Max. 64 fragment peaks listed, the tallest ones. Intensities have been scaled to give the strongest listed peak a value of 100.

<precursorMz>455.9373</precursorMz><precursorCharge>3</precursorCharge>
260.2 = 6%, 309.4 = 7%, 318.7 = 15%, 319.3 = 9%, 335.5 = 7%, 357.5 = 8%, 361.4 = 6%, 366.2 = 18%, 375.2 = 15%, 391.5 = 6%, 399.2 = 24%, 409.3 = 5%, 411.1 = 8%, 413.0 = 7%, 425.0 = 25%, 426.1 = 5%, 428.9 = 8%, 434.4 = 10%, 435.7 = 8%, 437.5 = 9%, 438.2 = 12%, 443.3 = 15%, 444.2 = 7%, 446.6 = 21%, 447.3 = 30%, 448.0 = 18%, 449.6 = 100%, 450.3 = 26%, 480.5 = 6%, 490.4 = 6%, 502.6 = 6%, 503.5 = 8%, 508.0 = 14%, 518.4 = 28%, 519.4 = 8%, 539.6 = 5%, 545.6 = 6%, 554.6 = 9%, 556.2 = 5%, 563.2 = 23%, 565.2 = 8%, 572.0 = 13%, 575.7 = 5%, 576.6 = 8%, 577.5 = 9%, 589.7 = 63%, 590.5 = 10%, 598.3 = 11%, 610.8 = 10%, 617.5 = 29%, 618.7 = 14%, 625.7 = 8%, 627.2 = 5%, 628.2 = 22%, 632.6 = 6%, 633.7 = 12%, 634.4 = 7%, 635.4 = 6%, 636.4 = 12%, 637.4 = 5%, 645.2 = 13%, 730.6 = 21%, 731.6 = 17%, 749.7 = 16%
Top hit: LKAPPELVEELK
Estimated confidence: 0.95
Formula: C63H108N14O19
Calculated monoisotopic mass: 1364.7915 Da
Backbone bonds with an ion: 6 of 11
Precursor neutral mass: 1364.790 Da
Order taken from the database: A3-E6, E9-L11
Assignments:
- 425.0: b8++
- 450.3: precursor-H2O+++
- 490.4: b5-NH3
- 518.4: y4
- 519.4: y4 isotope
- 563.2: y10++
- 610.8: b11++
- 617.5: y5
- 618.7: y5 isotope
- 627.2: y11++
- 636.4: b6
- 637.4: b6 isotope
- 730.6: y6
- 749.7: b7

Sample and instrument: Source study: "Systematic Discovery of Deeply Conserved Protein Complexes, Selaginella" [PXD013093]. Taxonomy: Selaginella moellendorffii. Co-fractionation mass spectrometry of a native protein extract from the spike moss Selaginella moellendorffii to discover conserved protein complexes. One extract from green tissue was separated by size exclusion chromatography and by a triple-column ion exchange series, and each fraction was analysed by LC-MS/MS. Sample conditions: run type: fraction series; material: green tissue; extract: native protein extract, size exclusion chromatography; fraction: SEC fraction 04. Digestion was done with trypsin. These spectra were measured on Orbitrap Fusion Lumos. Low-resolution MS/MS; allow 0.5 m/z on fragment masses.